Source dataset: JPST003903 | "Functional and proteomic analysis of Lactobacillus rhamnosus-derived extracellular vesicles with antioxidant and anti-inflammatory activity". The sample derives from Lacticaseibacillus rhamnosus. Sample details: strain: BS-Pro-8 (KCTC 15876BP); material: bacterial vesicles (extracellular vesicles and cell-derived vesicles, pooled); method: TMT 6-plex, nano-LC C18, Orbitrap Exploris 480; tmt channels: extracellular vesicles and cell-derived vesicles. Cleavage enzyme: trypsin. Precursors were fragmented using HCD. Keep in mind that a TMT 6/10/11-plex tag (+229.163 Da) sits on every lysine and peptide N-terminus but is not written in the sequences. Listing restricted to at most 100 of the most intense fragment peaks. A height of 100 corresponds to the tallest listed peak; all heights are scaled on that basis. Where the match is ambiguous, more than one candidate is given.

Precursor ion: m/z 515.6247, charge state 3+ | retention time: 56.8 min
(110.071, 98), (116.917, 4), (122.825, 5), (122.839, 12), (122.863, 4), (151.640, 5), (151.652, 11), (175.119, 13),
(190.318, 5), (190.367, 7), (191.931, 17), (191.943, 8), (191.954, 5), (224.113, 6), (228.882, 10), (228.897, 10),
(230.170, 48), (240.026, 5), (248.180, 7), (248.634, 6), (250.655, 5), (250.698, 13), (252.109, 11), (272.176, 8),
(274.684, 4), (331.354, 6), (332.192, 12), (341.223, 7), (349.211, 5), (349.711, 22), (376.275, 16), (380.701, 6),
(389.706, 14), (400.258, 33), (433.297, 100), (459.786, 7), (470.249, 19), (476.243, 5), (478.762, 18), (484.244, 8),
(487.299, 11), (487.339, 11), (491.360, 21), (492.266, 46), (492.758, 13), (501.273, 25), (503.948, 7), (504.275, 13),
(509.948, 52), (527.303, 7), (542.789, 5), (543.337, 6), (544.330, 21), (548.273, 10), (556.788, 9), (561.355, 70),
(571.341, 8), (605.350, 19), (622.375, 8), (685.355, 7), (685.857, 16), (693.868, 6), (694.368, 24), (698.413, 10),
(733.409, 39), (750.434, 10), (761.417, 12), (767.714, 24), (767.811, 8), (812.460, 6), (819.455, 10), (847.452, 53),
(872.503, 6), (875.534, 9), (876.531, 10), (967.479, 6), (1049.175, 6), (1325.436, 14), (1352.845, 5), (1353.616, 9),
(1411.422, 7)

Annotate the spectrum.
mz,ion
376.275,y1 +K
433.297,y2 +G
561.355,y3 +Q
698.413,y4 +H
349.711,y4^2
812.460,y5 +N
527.303,y7^2 +LQ
492.266,b2 +FD
605.350,b3 +L
733.409,b4 +Q
847.452,b5 +N
492.758,b6^2 +H
556.788,b7^2 +Q
544.330,y3-17
967.479,b6-17
484.244,b6-17^2
548.273,b7-17^2
819.455,a5
509.948,precursor-17^3
224.113,int(NH-28)
252.109,int(NH)
110.071,immonium H
230.170,tag ion

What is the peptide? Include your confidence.
FDLQNHQGK
Confidence: 99%

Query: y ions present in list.
y1, y2, y3, y4, y5 and y7.

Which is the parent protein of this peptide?
DUF960 domain-containing protein (BWR10_07530, A0A0E3CS30), residues 46 to 54.

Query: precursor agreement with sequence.
Expected m/z 515.6244; deviation +0.6 ppm.

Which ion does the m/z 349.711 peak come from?
m/z: 349.711 | Ion: y4^2 | Description: the last 4 residues (HQGK), charge 2+